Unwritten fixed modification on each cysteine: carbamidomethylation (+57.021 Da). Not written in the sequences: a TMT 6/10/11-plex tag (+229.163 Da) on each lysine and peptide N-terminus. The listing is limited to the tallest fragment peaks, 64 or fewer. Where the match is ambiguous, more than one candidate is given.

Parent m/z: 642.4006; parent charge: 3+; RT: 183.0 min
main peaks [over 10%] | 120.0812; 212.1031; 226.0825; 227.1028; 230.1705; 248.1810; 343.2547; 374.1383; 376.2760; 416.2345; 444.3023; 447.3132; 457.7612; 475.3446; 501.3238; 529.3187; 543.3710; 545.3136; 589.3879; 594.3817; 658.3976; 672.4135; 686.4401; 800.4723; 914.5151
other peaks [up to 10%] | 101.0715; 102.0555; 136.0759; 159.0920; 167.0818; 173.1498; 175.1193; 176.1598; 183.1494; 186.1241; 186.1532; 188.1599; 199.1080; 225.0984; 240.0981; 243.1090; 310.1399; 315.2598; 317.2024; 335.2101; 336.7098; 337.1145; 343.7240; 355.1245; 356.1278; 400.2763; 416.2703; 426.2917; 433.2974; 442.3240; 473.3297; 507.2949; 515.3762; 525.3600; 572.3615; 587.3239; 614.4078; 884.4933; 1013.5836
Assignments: Imm-Q (101.0715) | Imm-E (102.0555) | cleaved tag (230.1705) | a1 (315.2598) | y4-NH3 2+ (335.2101) | b1 (343.2547) | y4 2+ (343.7240) | y1 (376.2760) | b2-H2O (426.2917) | b2 (444.3023) | y2 (475.3446) | a3 (515.3762) | b3-H2O (525.3600) | b3 (543.3710) | y3-NH3 (572.3615) | y3 (589.3879) | b4 (672.4135) | y4 (686.4401) | b5 (800.4723) | b6 (914.5151) | b7 (1013.5836)
ID: LTVEQNVILPNVK
Reliability: 99%
PTMs: only the fixed ones
Precursor mass error: +1.9 ppm
Bonds covered: 11 of 12
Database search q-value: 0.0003
Neutral mass: 1924.180 Da

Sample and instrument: Material from Emiliania huxleyi was analysed. Quantitative TMT proteomics of whole-cell Emiliania huxleyi proteome over a 24 hour light/dark cycle, and comparing calcifying C-cells with non-calcifying N-cells. The design samples time points across the diel cycle. Peptides were generated by digestion with trypsin. Recorded with HCD fragmentation (instrument: Q Exactive HF).